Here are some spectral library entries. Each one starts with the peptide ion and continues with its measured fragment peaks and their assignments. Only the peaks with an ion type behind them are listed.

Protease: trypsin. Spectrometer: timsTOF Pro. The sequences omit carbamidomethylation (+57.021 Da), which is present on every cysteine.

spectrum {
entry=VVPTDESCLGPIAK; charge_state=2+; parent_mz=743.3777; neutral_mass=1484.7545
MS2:
428.2850 | 4.3 (y4) / 443.1730 | 2.5 (int. PTDE) / 485.3100 | 3.8 (y5) / 530.2070 | 2.5 (int. PTDES) / 598.3950 | 3.3 (y6) / 693.8380 | 1.5 (y13^2) /
845.4530 | 5.8 (y8) / 956.4850 | 2.1 (y9-H2O) / 974.5010 | 5.1 (y9) / 1058.4800 | 2.4 (b10) / 1190.5670 | 7.3 (y11) / 1269.6090 | 6.9 (y12-H2O) /
1287.6160 | 100.0 (y12)
}
P(correct): 0.99

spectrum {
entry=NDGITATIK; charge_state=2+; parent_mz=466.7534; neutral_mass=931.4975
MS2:
230.0800 | 10.8 (b2) / 260.1960 | 10.5 (y2) / 287.0950 | 11.1 (b3) / 361.2450 | 20.8 (y3) / 432.2840 | 41.3 (y4) / 515.3170 | 20.3 (y5-H2O) /
533.3250 | 100.0 (y5) / 646.4060 | 38.5 (y6) / 685.4170 | 6.7 (y7-H2O) / 703.4330 | 92.4 (y7) / 800.4420 | 27.2 (y8-H2O) / 818.4600 | 68.5 (y8)
}
P(correct): 0.99

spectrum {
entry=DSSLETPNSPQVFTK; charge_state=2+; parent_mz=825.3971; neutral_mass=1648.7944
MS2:
272.0850 | 14.7 (b3-H2O) / 290.1030 | 7.4 (b3) / 344.1790 | 8.1 (int. LET) / 385.1750 | 18.2 (b4-H2O) / 395.2260 | 40.9 (y3) / 427.1910 | 11.4 (int. NSPQ) /
431.2120 | 7.9 (int. SLET) / 514.2140 | 17.0 (b5-H2O) / 532.2240 | 49.3 (b5) / 559.7960 | 27.0 (y10^2) / 605.2710 | 7.6 (a6) / 615.2590 | 29.2 (b6-H2O) /
615.3220 | 7.7 (y11-H2O^2) / 623.3150 | 13.6 (int. PNSPQV) / 633.2680 | 86.3 (b6) / 719.4070 | 46.5 (y6) / 758.8730 | 8.4 (y14-H2O^2) / 806.4280 | 23.6 (y7) /
920.4650 | 14.1 (y8) / 1017.5180 | 100.0 (y9) / 1118.5740 | 69.2 (y10) / 1247.6190 | 36.4 (y11) / 1255.5610 | 10.0 (b12) / 1360.7340 | 12.3 (y12)
}
P(correct): 0.99

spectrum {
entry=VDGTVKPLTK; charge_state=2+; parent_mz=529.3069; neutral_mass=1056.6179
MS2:
272.1280 | 23.5 (b3) / 373.1690 | 20.3 (b4) / 440.2900 | 47.4 (y4-H2O) / 472.2390 | 24.4 (b5) / 479.7810 | 27.5 (y9^2) / 520.3020 | 22.4 (precursor-H2O^2) /
586.3920 | 20.6 (y5) / 685.4520 | 38.4 (y6) / 786.4930 | 50.1 (y7) / 792.4570 | 18.9 (b8-H2O) / 810.4760 | 46.2 (b8) / 825.5170 | 21.7 (y8-H2O) /
843.5210 | 100.0 (y8) / 893.5030 | 21.2 (b9-H2O) / 911.5050 | 83.0 (b9) / 940.5250 | 38.6 (y9-H2O) / 958.5420 | 79.8 (y9)
}
P(correct): 0.90

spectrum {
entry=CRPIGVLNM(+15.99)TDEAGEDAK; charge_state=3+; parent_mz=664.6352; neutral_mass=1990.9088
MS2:
519.2350 | 58.5 (y5) / 527.2720 | 63.2 (b4) / 541.7140 | 25.8 (y10^2) / 584.2880 | 87.0 (b5) / 590.2770 | 27.3 (y6) / 658.9650 | 27.8 (precursor-NH3^3) /
683.3600 | 100.0 (b6) / 719.3070 | 21.3 (y7) / 796.4340 | 62.6 (b7) / 816.3270 | 20.7 (y8-H2O) / 834.3430 | 89.7 (y8) / 910.4850 | 30.1 (b8) /
935.3990 | 38.9 (y9) / 1196.4630 | 64.9 (y11) / 1309.5660 | 18.4 (y12)
}
P(correct): 0.99